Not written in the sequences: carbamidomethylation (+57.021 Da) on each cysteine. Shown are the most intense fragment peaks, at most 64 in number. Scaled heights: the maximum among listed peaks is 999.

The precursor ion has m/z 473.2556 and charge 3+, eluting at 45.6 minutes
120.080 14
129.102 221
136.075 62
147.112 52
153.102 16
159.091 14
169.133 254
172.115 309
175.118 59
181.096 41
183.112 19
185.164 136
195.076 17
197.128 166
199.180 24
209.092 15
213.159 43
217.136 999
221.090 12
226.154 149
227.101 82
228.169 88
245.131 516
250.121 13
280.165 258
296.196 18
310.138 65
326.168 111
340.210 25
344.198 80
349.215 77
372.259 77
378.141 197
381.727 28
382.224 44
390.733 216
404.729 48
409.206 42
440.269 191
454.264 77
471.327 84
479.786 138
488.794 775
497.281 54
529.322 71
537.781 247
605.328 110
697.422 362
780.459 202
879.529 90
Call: MLVPVT[Phospho]PEVKPK (near certain)
PTMs: phosphorylation on T6
Molecular formula: C62H109N14O19PS
Calculated mass: 1416.7452 Da
Precursor error: -0.1 ppm
Backbone bonds with an ion: 6 of 11
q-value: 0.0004
Protein match: High mobility group nucleosome-binding domain-containing protein 5 (HMGN5, P82970)
Protein positions: 26-37
Organism: Homo sapiens
Neutral mass: 1416.745 Da
Specificity: one end was not made by the enzyme
Ions assigned: y1 at 147.112; y3 at 372.259; y4 at 471.327; y6 at 697.422; y6(2+) at 349.215; y9(2+) at 537.781; b2 at 245.131; b3 at 344.198; y1-H2O at 129.102; y2-H2O at 226.154; y6-H2O(2+) at 340.210; y7-H3PO4 at 780.459; y7-H3PO4(2+) at 390.733; y8-H3PO4 at 879.529; y8-H3PO4(2+) at 440.269; y9-H3PO4(2+) at 488.794; a2 at 217.136; internal VP-CO at 169.133; internal LV-CO at 185.164; internal VP at 197.128; internal PE-H2O at 209.092; internal LV at 213.159; internal PE at 227.101; internal VK at 228.169; internal VPV at 296.196; internal PEV at 326.168; internal PVT[Phospho] at 378.141; internal PEVK at 454.264

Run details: Sample organism: Homo sapiens. Conditions of this sample: material: cancer cell line. Digested with trypsin. Acquired on Q Exactive Plus.